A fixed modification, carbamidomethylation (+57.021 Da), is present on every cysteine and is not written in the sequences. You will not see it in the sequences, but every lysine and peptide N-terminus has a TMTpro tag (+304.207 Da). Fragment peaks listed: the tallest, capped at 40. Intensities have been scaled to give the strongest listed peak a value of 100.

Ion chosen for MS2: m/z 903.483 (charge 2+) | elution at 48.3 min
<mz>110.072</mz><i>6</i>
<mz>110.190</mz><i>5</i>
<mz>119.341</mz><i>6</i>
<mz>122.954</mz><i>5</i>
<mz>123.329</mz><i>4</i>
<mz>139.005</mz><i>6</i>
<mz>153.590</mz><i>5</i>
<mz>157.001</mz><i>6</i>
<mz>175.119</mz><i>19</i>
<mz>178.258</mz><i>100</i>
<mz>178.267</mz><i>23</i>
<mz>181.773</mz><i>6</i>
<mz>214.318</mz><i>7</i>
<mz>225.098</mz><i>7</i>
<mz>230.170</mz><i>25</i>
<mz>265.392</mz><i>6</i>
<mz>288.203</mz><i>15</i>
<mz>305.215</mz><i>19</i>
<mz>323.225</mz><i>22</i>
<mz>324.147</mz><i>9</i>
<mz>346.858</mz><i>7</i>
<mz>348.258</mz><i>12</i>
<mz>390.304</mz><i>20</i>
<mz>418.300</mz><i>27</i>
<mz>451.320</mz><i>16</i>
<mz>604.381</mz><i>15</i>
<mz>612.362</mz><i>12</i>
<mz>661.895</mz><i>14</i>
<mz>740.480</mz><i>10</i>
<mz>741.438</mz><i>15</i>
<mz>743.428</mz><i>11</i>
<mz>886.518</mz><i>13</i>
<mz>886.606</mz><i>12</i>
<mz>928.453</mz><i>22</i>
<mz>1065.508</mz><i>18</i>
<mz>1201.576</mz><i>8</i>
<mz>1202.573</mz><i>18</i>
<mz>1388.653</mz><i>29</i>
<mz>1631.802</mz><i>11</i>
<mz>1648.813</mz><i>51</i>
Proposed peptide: IWHHSFYNELR
Estimated confidence: very likely
Close rivals: nothing close
PTMs: only the fixed ones | Molecular formula: C79[13C]7H121N21[15N]2O20 | Calculated monoisotopic mass: 1804.9334 Da | Backbone bonds with an ion: 6 of 10
Annotated peaks:
* 1388.65 = y10
* 418.30 = b1
* 928.45 = y7
* 390.30 = a1
* 175.12 = y1
* 305.22 = tag ion
* 1065.51 = y8
* 1202.57 = y9
* 741.44 = b3
* 604.38 = b2
* 288.20 = y2
* 110.07 = immonium H

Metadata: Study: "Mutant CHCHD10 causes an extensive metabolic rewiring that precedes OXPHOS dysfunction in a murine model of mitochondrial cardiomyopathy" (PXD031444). Sample organism: Mus musculus. Sample conditions: material: heart. Protease for the digest: trypsin. The fragmentation method was HCD, and the measurements were made on Orbitrap Fusion Lumos.